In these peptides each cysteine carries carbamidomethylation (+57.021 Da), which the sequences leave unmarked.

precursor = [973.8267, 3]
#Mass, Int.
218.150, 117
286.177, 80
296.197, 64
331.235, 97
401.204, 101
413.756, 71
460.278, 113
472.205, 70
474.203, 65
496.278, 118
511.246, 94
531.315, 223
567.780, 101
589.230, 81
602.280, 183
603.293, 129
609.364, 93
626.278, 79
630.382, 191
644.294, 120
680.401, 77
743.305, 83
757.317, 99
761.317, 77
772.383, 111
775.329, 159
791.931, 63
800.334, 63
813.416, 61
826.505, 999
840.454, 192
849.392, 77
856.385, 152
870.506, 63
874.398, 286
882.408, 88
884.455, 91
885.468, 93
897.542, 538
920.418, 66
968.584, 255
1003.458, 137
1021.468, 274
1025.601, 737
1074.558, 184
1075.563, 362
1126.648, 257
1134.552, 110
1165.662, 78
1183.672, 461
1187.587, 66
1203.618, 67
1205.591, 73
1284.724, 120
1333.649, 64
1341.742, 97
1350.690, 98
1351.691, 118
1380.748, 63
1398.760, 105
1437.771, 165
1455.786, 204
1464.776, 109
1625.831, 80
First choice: TALDGADMVFIAAGMGGGTGTGAAPVVAEIAK
Reliability: 99%
Next best: none in contention
Formula: C126H207N33O42S2
Monoisotopic mass: 2918.4518 Da
Error: +2.2 ppm
Protein: Cell division protein FtsZ (ftsZ, A0A6L9JQG4)
Residues: 90-121
Species: Photorhabdus laumondii
Matched peaks: 218.150 (y2) | 331.235 (y3) | 460.278 (y4) | 531.315 (y5) | 630.382 (y6) | 826.505 (y8) | 413.756 (y8^2+) | 897.542 (y9) | 968.584 (y10) | 1025.601 (y11) | 1126.648 (y12) | 1183.672 (y13) | 1284.724 (y14) | 1341.742 (y15) | 1398.760 (y16) | 1455.786 (y17) | 286.177 (b3) | 401.204 (b4) | 644.294 (b7) | 775.329 (b8) | 874.398 (b9) | 1021.468 (b10) | 1134.552 (b11) | 1205.591 (b12) | 1333.649 (b14) | 1165.662 (y13-H2O) | 1380.748 (y16-H2O) | 1437.771 (y17-H2O) | 1625.831 (y19-H2O) | 813.416 (y19-H2O^2+) | 884.455 (y21-H2O^2+) | 626.278 (b7-H2O) | 757.317 (b8-H2O) | 856.385 (b9-H2O) | 1003.458 (b10-H2O) | 1187.587 (b12-H2O) | 296.197 (internal PVV) | 496.278 (internal PVVAE) | 609.364 (internal PVVAEI)

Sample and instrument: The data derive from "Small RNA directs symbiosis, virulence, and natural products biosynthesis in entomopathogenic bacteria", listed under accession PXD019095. Biological source: Photorhabdus laumondii. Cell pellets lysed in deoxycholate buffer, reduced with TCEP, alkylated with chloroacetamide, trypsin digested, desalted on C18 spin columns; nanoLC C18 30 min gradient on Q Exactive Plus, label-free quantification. Digest: trypsin.